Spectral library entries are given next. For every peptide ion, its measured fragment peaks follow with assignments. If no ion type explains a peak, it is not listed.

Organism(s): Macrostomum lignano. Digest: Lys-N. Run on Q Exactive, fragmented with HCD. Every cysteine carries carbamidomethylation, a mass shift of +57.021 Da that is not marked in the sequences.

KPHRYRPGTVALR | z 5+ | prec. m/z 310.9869
• (110.072;9.12) <imm(H)>
• (112.087;5.51) <imm(R-NH3)>
• (157.109;3.41) <y1-H2O>
• (157.134;7.71) <AL-CO internal>
• (158.093;15.37) <y1-NH3>
• (175.119;78.42) <y1>
• (185.129;2.90) <AL internal>
• (209.129;3.63) <b2-NH3>
• (226.155;3.95) <b2>
• (235.119;3.99) <PH internal>
• (271.177;12.77) <y2-NH3>
• (288.203;100.00) <y2>
• (331.523;2.89) <b8³⁺>
• (359.240;39.72) <y3>
• (365.206;6.51) <b9³⁺>
• (488.270;2.97) <b8-NH3²⁺>
• (496.781;8.40) <b8²⁺>
• (538.300;23.60) <b9-H2O²⁺>
• (547.305;15.88) <b9²⁺>
Reliability: 99%

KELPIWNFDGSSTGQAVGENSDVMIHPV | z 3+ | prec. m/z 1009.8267
• (101.072;16.47) <imm(Q)>
• (110.072;56.40) <imm(H)>
• (120.081;28.08) <imm(F)>
• (159.077;14.76) <TG internal>
• (159.092;43.24) <imm(W)>
• (183.150;28.32) <LP-CO internal>
• (186.088;21.51) <GQ internal>
• (187.072;13.96) <GE internal>
• (211.145;26.93) <LP internal>
• (215.140;84.33) <y2>
• (217.138;13.38) <MI-CO internal>
• (235.119;17.77) <HP internal>
• (240.135;24.04) <b2-H2O>
• (245.133;13.15) <MI internal>
• (251.151;19.90) <IH internal>
• (257.125;17.55) <GQA internal>
• (258.145;16.54) <b2>
• (286.140;11.92) <VGE internal>
• (287.135;16.11) <TGQ internal>
• (301.132;10.65) <WN internal>
• (334.188;49.29) <y3-H2O>
• (352.199;100.00) <y3>
• (353.219;23.46) <b3-H2O>
• (371.230;81.35) <b3>
• (382.191;35.57) <MIH internal>
• (397.224;15.67) <PIW internal>
• (465.283;17.61) <y4>
• (468.282;9.28) <b4>
• (481.258;9.92) <VMIH internal>
• (511.267;12.96) <PIWN internal>
• (581.367;57.81) <b5>
• (596.327;35.94) <y5>
• (695.392;21.19) <y6>
• (767.447;31.71) <b6>
• (773.365;12.34) <PIWNFD internal>
• (810.426;9.29) <y7>
• (866.422;16.46) <b16²⁺>
• (866.924;19.62) <b16²⁺+i>
• (881.492;13.56) <b7>
• (897.453;18.65) <y8>
• (1011.492;26.12) <y9>
• (1028.562;10.55) <b8>
• (1140.537;11.12) <y10>
• (1143.585;15.69) <b9>
• (1179.547;9.78) <y11-H2O>
• (1197.559;81.93) <y11>
• (1296.628;24.50) <y12>
• (1367.663;14.12) <y13>
Reliability: 99%